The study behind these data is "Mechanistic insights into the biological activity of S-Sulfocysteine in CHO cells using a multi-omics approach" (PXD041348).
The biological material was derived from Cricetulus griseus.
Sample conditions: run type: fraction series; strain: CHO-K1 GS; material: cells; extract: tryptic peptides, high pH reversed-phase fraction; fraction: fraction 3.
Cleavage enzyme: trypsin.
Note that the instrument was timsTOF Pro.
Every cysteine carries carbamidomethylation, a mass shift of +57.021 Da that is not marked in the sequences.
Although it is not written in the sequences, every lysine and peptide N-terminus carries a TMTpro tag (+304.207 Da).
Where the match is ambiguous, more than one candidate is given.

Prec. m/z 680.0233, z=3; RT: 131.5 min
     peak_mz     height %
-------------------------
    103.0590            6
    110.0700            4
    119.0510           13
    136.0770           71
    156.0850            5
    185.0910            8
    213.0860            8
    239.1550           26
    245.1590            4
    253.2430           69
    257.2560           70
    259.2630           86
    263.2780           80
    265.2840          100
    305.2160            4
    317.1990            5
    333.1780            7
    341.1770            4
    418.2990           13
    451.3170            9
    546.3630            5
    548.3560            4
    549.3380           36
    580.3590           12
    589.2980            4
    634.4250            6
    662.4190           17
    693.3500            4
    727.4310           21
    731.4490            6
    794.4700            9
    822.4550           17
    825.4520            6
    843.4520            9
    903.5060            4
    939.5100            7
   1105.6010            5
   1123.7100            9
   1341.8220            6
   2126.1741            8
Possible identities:
#1 IMLCYNPDFEK (prob. 99%)
Mods: only the fixed ones; Intensity explained: 27%; Cleavages seen: 8 of 10; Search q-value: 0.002; Cleavage: one end was not made by the enzyme
Annotation: 451.3170 (y1), 580.3590 (y2), 727.4310 (y3), 939.5100 (y5), 418.2990 (b1), 549.3380 (b2), 662.4190 (b3), 822.4550 (b4), 634.4250 (a3), 136.0770 (imm(Y)), 305.2160 (intact tag)